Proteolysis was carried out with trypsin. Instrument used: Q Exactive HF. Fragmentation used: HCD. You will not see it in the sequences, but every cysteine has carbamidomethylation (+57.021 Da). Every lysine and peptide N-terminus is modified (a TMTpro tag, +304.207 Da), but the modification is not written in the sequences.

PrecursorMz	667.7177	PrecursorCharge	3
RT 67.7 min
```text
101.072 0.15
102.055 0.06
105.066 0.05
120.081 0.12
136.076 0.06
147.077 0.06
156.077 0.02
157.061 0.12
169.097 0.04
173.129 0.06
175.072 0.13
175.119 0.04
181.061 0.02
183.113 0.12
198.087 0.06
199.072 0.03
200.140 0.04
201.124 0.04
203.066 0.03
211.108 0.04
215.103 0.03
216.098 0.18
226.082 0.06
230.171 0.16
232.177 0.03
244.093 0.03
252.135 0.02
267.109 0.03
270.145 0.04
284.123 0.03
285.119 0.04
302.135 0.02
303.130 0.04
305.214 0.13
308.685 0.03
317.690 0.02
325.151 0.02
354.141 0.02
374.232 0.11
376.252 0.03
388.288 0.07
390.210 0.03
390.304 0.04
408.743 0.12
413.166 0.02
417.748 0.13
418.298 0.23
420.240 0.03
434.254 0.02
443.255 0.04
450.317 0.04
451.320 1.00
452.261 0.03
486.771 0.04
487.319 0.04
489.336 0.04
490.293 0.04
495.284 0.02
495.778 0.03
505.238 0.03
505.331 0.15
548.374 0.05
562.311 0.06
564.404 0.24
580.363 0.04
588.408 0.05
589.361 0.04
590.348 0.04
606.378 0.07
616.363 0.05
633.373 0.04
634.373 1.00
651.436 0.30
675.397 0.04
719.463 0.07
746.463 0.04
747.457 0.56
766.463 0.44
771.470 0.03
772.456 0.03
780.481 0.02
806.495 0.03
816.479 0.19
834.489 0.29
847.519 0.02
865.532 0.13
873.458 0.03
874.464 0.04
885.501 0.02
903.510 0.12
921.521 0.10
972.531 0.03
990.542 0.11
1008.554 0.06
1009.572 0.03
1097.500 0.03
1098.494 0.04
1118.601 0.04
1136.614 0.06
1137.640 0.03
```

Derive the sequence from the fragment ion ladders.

Precursor: m/z 667.7177; charge: 3+; neutral mass: 2000.131 Da.

The y-ion series, read from the C-terminus, with a start of 19.018 (water plus a proton):
y1 451.320: +432.302 = K(+304.21)
y2 564.404: +113.084 = L/I
y3 651.436: +87.032 = S
y4 766.463: +115.027 = D
y5 865.532: +99.069 = V
Last y ion to MH+: 1135.61 = a stretch of undetermined residues

b series | from N-terminus | start H+ (1.007):
b1 418.298: +417.291 = L/I with the terminal +304.21
b2 505.331: +87.033 = S
b3 634.373: +129.042 = E
b4 747.457: +113.084 = L/I
b5 834.489: +87.032 = S
b6 921.521: +87.032 = S
b7 1008.554: +87.033 = S
b8 1136.614: +128.060 = Q

The matched sequence, LSELSSSQVDSLK, has a theoretical mass of 2000.129 Da. The mass differences alone cannot distinguish L from I.

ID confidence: 99%
Peaks accounted for: b3 = 634.373, y1 = 451.320, b4 = 747.457, y4 = 766.463, y3 = 651.436, b5 = 834.489, y2 = 564.404, b1 = 418.298, b5-H2O = 816.479, internal SQ = 216.098, b2 = 505.331, Imm-Q = 101.072, y5 = 865.532, tag ion = 305.214, internal SS = 175.072, b6-H2O = 903.510, internal SS-H2O = 157.061, internal LS-H2O = 183.113, b7-H2O = 990.542, b6 = 921.521, a4 = 719.463, a3 = 606.378, Imm-E = 102.055, internal LS-CO = 173.129, b7 = 1008.554, internal SS-CO = 147.077, b8 = 1136.614, internal SQ-H2O = 198.087, b3-H2O = 616.363, a1 = 390.304, internal SSQ = 303.130, internal LS = 201.124, b2-H2O = 487.319, internal SSQ-H2O = 285.119, b8-H2O = 1118.601, internal VD = 215.103, internal DS = 203.066, internal VDS-H2O = 284.123, a5 = 806.495, internal VDS = 302.135, y5-H2O = 847.519